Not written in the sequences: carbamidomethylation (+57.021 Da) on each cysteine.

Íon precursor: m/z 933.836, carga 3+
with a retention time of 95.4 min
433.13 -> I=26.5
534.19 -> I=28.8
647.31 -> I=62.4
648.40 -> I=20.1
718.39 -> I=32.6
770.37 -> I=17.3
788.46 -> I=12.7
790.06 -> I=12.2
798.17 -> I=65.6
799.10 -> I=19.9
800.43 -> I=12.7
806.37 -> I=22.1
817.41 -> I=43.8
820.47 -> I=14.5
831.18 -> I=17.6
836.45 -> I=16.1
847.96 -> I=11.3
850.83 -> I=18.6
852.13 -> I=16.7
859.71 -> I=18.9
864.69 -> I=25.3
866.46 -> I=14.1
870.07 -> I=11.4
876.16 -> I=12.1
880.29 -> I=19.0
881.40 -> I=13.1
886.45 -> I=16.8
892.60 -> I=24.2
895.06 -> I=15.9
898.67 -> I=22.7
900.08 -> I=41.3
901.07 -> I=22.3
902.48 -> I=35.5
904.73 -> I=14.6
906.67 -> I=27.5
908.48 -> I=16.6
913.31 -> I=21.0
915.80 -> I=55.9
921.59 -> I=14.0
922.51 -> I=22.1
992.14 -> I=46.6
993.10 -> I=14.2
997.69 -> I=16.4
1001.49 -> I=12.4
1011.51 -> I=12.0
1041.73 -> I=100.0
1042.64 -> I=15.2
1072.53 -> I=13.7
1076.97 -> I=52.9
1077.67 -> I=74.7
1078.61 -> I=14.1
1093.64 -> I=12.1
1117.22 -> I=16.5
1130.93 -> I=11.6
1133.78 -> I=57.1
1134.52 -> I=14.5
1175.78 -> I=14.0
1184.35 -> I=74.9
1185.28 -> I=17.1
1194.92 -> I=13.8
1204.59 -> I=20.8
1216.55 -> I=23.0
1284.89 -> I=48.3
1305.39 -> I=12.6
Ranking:
1. ISYAQNEPTLVGNAGLVAALVAITNSGR (prob. 0.90)
Modifications: none | Theoretical neutral mass: 2798.4927 Da | Share of listed intensity explained: 48% | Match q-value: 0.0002 | Residues whose order the peaks leave open: I1-E7, P8-T9, L10-V11, G12-V17, A19-L20, N25-S26, G27-R28
Ion assignments:
  433.13 y4+
  534.19 y5+
  647.31 y6+
  718.39 y7+
  817.41 y8+
  1001.49 y10+
  1072.53 y11+
  898.67 y19++
  997.69 y21++
  806.37 b7+
  1216.55 b11+
  864.69 b17++
  900.08 b18++
  992.14 b20++
  1041.73 b21++
  1076.97 b22++
  1133.78 b23++
  1184.35 b24++
  1284.89 b26++
  800.43 y8-NH3+
  648.40 y6+ M+1

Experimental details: The sample was digested using trypsin. Spectra were acquired by CID fragmentation. MS2 resolution: low (0.5 m/z tolerance).